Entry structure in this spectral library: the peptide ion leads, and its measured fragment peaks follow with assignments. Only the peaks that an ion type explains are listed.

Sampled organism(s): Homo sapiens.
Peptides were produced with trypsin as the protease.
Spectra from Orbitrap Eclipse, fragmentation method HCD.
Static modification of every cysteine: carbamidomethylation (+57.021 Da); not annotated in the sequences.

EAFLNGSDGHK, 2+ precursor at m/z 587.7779
120.081   69 imm(F); 129.102   100 y1-H2O; 130.087   6 y1-NH3; 147.113   8 y1; 173.092   19 a2;
183.077   9 b2-H2O; 201.087   32 b2; 266.162   4 y2-H2O; 272.126   5 y5++; 284.173   6 y2;
330.143   4 b3-H2O; 341.194   11 y3; 348.156   18 b3; 432.225   6 internal-FLNG; 487.743   8 y9++;
582.263   5 y6-H2O; 600.273   19 y6; 696.312   5 y7-H2O; 697.299   14 y7-NH3; 827.405   19 y8;
957.447   4 y9-NH3; 974.479   10 y9
P(correct): 99%

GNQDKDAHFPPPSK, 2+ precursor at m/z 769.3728
129.102   8 y1-H2O; 147.113   5 y1; 172.072   6 b2; 195.113   4 internal-PP; 234.146   4 y2;
244.093   5 internal-QD; 283.104   3 b3-NH3; 313.187   3 y3-H2O; 331.197   22 y3; 398.128   4 b4-NH3;
410.239   6 y4-H2O; 415.158   3 b4; 428.250   64 y4; 433.690   6 b8++; 507.219   6 b9++;
507.293   7 y5-H2O; 525.303   100 y5; 555.752   8 b10++; 562.297   5 y10++; 640.277   4 b6-H2O;
641.258   3 b6-NH3; 658.275   7 b6; 672.377   10 y6; 674.833   3 y12-H2O++; 675.326   5 y12-NH3++;
729.316   3 b7; 760.372   7 prec-H2O++; 760.859   11 prec-NH3++; 809.420   3 y7; 838.379   5 a8;
848.355   4 b8-H2O; 866.376   16 b8; 880.472   7 y8; 985.446   17 a9; 996.432   13 b9-NH3;
1013.442   64 b9; 1110.498   12 b10; 1123.598   4 y10; 1207.536   3 b11; 1238.625   6 y11
P(correct): 99%

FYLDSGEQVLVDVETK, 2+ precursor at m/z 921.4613
120.081   48 imm(F); 129.102   11 y1-H2O; 130.086   7 y1-NH3; 136.076   52 imm(Y); 147.113   10 y1;
229.119   5 internal-LD; 248.161   18 y2; 283.144   100 a2; 311.139   63 b2; 359.195   14 y3-H2O;
377.203   13 y3; 392.181   7 internal-YLD; 476.270   17 y4; 539.254   5 b4; 591.299   33 y5;
690.361   44 y6; 803.450   37 y7; 902.523   17 y8; 1013.553   9 y9-NH3; 1030.579   11 y9;
1159.620   7 y10; 1216.644   19 y11; 1303.686   21 y12; 1401.676   6 y13-NH3; 1418.710   28 y13;
1531.793   18 y14
P(correct): 99%